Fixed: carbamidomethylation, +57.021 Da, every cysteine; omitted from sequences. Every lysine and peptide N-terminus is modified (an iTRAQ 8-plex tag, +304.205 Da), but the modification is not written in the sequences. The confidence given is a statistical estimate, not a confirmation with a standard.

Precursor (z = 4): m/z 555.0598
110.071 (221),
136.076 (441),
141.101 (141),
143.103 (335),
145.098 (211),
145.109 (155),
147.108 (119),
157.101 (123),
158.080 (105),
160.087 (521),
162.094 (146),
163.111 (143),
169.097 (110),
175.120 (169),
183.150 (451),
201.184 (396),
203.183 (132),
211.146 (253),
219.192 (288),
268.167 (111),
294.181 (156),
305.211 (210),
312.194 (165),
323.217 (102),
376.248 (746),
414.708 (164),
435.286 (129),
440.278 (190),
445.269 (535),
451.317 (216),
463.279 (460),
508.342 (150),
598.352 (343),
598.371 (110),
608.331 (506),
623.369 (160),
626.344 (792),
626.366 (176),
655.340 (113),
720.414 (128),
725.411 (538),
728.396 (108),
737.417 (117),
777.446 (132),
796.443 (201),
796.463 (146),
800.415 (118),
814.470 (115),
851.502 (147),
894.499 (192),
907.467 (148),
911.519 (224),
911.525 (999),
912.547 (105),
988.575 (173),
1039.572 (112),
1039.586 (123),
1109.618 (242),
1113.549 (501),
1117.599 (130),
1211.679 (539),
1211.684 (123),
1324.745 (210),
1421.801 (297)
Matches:
1) AHEGEIGDLTLGPDGK, probability 90%
Molecular formula: C82[13C]14H157N25[15N]2O32
Calculated monoisotopic mass: 2216.1898 Da
Matched intensity: 17%
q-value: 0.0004
Organism: Mus musculus
Observed mass: 2216.210 Da
Ion assignments:
ion	m/z
Imm-H	110.071
cleaved tag	305.211
b1	376.248
b5(2+)	414.708
y1	451.317
y2	508.342
y3	623.369
b10-H2O(2+)	655.340
y4	720.414
y5	777.446
b8	1113.549

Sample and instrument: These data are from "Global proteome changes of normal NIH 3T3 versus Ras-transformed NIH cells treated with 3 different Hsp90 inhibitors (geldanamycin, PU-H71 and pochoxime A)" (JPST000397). This sample is of Mus musculus origin. Recorded for this sample: material: cultured fibroblast cells; time: 24 h treatment; medium: DMEM with 10% fetal bovine serum; mixed in run: normal NIH-3T3 and Ras-transformed NIH-3T3 cells treated with vehicle (DMSO), geldanamycin, PU-H71 or pochoxime A. Peptides were produced with trypsin as the protease. Mass spectrometer used: TripleTOF 5600.